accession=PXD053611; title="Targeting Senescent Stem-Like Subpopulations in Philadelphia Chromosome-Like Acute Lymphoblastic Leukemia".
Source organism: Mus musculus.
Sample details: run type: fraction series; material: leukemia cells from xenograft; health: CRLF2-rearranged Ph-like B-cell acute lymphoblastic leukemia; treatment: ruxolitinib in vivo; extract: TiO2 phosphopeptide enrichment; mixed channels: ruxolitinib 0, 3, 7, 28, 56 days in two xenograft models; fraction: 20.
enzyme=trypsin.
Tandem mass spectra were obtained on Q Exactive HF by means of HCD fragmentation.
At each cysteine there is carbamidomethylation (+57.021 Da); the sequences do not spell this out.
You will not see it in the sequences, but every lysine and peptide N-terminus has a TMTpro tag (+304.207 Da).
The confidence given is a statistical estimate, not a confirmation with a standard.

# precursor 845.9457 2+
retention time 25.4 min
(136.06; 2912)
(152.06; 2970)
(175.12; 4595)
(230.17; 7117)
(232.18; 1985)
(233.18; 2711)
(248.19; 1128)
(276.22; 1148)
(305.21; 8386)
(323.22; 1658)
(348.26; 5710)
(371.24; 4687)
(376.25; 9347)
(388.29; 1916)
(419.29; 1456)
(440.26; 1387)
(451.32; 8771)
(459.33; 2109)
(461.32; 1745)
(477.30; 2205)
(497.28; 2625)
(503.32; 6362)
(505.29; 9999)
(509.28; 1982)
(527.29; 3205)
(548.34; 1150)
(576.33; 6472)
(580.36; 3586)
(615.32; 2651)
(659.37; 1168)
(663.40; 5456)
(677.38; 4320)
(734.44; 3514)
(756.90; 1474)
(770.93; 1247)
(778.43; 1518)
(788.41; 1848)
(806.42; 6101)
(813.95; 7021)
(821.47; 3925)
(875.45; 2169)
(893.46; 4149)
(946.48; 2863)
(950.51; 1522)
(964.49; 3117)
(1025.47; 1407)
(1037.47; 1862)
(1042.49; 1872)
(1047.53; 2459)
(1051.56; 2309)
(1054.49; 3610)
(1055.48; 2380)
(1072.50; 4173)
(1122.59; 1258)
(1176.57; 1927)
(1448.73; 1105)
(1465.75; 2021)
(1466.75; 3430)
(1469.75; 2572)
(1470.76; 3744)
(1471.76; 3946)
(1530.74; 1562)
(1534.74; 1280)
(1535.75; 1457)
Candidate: AEATESAM[Oxidation]EK [very high, 99%]
Modifications: oxidation on M8; Elemental formula: C58[13C]14H121N13[15N]4O26S; Species: Mus musculus; Precursor neutral mass: 1689.877 Da
Assigned peaks: whole tag at 305.21 | a1 at 348.26 | b1 at 376.25 | y1 at 451.32 | a2 at 477.30 | b2 at 505.29 | a3 at 548.34 | b3 at 576.33 | y2 at 580.36 | b4-H2O at 659.37 | y3-CH4SO at 663.40 | b4 at 677.38 | y4-CH4SO at 734.44 | a5 at 778.43 | b5-H2O at 788.41 | b5 at 806.42 | parent-CH4SO^2 at 813.95 | y5-CH4SO at 821.47 | b6-H2O at 875.45 | b6 at 893.46 | b7-H2O at 946.48 | y6-CH4SO at 950.51 | b7 at 964.49 | b8-CH4SO at 1047.53 | y7-CH4SO at 1051.56 | y8-CH4SO at 1122.59 | b9-CH4SO at 1176.57